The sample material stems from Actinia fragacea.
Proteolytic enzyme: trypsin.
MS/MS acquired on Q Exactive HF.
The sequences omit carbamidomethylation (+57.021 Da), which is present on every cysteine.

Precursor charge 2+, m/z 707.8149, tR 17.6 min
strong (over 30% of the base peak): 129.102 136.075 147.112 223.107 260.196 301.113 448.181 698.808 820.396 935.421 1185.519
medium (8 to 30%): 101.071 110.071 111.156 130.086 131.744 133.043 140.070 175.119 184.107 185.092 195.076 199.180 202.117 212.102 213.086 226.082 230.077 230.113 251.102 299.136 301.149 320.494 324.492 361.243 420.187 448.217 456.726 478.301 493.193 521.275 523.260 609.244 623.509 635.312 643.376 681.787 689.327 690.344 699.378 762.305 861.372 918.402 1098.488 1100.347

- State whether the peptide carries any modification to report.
  No modifications to list.

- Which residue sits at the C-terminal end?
  Lysine [K].

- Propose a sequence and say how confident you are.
  QTSYDGQNCTLK [very strong]

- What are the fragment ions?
  101.071: a1; 129.102: y1-H2O; 130.086: y1-NH3; 133.043: imm C(cam); 136.075: imm Y; 147.112: y1; 202.117: a2; 212.102: b2-H2O; 213.086: b2-NH3; 223.107: internal SY-CO; 230.113: b2; 251.102: internal SY; 260.196: y2; 299.136: b3-H2O; 301.113: internal DGQ; 361.243: y3; 521.275: y4; 635.312: y5; 698.808: precursor-H2O++; 762.305: b7-H2O; 820.396: y7; 918.402: y8-NH3; 935.421: y8; 1098.488: y9; 1185.519: y10

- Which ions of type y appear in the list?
  y1, y2, y3, y4, y5, y7, y8, y9 and y10.

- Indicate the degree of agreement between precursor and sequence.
  The calculated m/z equals 707.8170; accordingly, the error equals -3.0 ppm.